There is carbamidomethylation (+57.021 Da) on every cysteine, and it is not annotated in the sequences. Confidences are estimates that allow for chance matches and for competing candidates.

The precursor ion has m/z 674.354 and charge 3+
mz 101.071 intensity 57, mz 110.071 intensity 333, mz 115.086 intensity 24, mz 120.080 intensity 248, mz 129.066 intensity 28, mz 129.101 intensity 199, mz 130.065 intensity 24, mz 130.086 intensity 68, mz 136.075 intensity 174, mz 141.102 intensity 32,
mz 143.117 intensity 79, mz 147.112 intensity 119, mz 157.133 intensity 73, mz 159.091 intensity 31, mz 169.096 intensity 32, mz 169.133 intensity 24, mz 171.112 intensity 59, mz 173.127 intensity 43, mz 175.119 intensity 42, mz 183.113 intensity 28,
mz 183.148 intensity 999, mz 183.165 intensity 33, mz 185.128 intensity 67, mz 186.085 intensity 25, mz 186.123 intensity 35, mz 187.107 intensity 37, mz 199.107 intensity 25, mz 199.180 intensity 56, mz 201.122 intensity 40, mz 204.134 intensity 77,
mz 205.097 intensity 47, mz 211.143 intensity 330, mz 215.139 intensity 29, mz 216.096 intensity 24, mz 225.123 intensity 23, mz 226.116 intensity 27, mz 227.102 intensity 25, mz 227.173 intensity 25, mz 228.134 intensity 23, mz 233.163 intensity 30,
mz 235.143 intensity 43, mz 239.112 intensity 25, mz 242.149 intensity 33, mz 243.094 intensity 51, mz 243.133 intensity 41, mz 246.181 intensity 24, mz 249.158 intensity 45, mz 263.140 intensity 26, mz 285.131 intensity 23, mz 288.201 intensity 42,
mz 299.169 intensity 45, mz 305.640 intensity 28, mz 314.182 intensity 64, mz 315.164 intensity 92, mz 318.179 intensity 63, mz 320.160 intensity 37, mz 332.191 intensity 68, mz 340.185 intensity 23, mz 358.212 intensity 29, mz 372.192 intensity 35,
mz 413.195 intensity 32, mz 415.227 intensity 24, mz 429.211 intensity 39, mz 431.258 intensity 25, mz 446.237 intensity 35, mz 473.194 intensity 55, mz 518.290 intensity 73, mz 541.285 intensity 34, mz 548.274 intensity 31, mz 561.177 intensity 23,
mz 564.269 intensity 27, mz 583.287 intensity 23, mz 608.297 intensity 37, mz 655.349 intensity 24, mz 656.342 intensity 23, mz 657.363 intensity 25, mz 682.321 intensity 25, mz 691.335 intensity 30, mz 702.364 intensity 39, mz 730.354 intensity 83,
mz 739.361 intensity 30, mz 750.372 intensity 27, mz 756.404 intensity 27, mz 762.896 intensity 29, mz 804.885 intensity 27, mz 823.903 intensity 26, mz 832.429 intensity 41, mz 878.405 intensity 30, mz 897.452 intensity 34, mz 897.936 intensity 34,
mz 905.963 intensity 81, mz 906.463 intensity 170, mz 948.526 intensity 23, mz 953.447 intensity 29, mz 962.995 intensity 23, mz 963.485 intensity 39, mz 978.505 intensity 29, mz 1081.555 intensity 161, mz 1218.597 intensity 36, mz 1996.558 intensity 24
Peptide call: PIFGLQFHPEVTHSVQGK (almost certain)
Share of listed intensity explained: 67% | Order taken from the database: P1-I2, L5-H8, P9-V11
Annotation: 101.071 (immonium Q) | 110.071 (immonium H) | 120.080 (immonium F) | 129.101 (y1-H2O) | 130.086 (y1-NH3) | 143.117 (internal GL-CO) | 147.112 (y1) | 171.112 (internal GL) | 173.127 (internal VT-CO) | 183.113 (internal VT-H2O) | 183.148 (a2) | 186.085 (internal QG) | 186.123 (y2-H2O) | 187.107 (y2-NH3) | 199.107 (internal PE-CO) | 201.122 (internal VT) | 204.134 (y2) | 205.097 (internal FG) | 211.143 (b2) | 227.102 (internal PE) | 228.134 (internal VQ) | 239.112 (internal TH) | 242.149 (internal LQ) | 285.131 (internal FH) | 299.169 (internal GLQ) | 314.182 (y3-H2O) | 315.164 (y3-NH3) | 318.179 (internal IFG) | 332.191 (y3) | 358.212 (b3) | 415.227 (b4) | 431.258 (y4) | 446.237 (internal FGLQ) | 518.290 (y5) | 541.285 (y10^2+) | 655.349 (y6) | 739.361 (y7-NH3) | 756.404 (y7) | 823.903 (y15-NH3^2+) | 832.429 (y15^2+) | 897.452 (y16-NH3^2+) | 905.963 (y16^2+) | 906.463 (y16^2+ 13C) | 1081.555 (y10)

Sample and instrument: The biological material was derived from Saccharomycopsis capsularis. Sample conditions: strain: CBS5638; material: cells; time: 3 days (vegetative growth); medium: YPD agar. The digest was prepared with trypsin. Precursors were fragmented using HCD; instrument: Q Exactive.